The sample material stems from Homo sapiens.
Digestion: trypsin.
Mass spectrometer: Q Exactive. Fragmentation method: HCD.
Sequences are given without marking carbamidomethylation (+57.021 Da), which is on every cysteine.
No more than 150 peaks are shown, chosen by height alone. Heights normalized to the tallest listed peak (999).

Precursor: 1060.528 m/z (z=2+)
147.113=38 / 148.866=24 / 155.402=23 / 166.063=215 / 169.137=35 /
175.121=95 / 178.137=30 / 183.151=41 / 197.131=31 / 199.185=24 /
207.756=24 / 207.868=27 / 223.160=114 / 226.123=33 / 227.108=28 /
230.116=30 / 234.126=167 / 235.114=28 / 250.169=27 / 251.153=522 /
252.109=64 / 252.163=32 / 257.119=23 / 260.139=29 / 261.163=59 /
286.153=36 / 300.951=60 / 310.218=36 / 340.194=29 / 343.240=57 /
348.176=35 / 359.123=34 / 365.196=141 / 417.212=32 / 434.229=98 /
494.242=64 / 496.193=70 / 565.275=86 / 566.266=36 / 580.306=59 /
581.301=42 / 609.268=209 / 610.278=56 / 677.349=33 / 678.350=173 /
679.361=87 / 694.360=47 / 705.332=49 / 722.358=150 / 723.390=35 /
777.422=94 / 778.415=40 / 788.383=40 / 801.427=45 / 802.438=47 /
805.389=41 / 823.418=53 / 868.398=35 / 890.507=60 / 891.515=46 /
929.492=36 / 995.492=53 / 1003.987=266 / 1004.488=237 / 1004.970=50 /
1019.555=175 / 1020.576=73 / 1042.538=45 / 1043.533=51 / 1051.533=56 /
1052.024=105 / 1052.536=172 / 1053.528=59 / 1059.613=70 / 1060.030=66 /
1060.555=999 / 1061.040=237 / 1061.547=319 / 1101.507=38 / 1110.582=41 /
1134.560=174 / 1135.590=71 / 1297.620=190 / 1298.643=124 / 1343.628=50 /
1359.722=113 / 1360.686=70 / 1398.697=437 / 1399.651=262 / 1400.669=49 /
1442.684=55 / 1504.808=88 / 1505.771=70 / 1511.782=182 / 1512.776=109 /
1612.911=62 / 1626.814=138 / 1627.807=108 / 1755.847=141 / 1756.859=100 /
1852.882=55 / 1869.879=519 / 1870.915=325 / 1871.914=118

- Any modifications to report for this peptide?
  No modifications to list.

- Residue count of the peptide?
  17 residues in total.

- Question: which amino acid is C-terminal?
  R (arginine).

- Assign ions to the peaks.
  175.121 (y1) | 223.160 (a2) | 251.153 (b2) | 286.153 (y2-NH3) | 348.176 (b3-NH3) | 359.123 (internal NED) | 365.196 (b3) | 434.229 (y3) | 494.242 (b4) | 565.275 (y4) | 609.268 (b5) | 678.350 (y5) | 694.360 (a6) | 705.332 (b6-NH3) | 722.358 (b6) | 777.422 (y6) | 805.389 (b7-H2O) | 823.418 (b7) | 890.507 (y7) | 891.515 (y7 M+1) | 1003.987 (y16++) | 1004.488 (y16++ M+1) | 1019.555 (y8) | 1051.533 (precursor-H2O++) | 1052.024 (precursor-NH3++) | 1101.507 (b9) | 1134.560 (y9) | 1297.620 (y10) | 1343.628 (b11) | 1398.697 (y11) | 1442.684 (b12) | 1511.782 (y12) | 1512.776 (y12 M+1) | 1626.814 (y13) | 1627.807 (y13 M+1) | 1755.847 (y14) | 1756.859 (y14 M+1) | 1852.882 (y15-NH3) | 1869.879 (y15)

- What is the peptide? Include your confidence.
  IHNEDITYDELVLMMQR (99%)